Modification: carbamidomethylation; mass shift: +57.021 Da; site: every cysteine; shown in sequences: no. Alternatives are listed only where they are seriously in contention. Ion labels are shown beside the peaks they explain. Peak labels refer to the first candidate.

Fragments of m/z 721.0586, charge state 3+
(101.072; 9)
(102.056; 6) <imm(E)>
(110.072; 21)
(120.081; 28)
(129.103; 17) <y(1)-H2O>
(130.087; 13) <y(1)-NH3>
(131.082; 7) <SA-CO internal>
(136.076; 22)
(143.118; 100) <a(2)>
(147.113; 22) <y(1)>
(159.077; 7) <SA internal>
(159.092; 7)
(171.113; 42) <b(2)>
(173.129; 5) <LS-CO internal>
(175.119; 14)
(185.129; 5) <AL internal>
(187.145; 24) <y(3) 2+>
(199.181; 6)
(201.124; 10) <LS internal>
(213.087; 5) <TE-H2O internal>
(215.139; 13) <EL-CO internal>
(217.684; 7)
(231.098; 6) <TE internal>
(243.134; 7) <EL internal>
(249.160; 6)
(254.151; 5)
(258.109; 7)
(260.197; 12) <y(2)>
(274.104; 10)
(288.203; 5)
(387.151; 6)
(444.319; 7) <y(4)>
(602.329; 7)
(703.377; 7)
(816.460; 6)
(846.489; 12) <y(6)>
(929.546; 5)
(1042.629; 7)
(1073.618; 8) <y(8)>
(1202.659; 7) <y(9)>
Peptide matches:
#1 AVSSTELSALENICK[GG]AIIK, 0.90
Precursor mass error: +3.7 ppm | Matched intensity: 64% | Bond coverage: 8 of 18 | Measured neutral mass: 2160.154 Da | Order not shown by the fragments: A1-V2, S3-L10, N12-I13, C14-K15

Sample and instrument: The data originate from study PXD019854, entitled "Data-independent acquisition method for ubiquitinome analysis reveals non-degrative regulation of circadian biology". The sample under study is from Homo sapiens. Recorded for this sample: strain: U2OS; material: cells; treatment: MG132 (proteasome inhibitor); dose: 10 µM; time: 4 h; medium: DMEM with 10% fetal bovine serum; extract: diGly (K-ε-GG) antibody enrichment; fraction: pool P2. The protease used was trypsin. Spectra were recorded on Q Exactive using HCD fragmentation.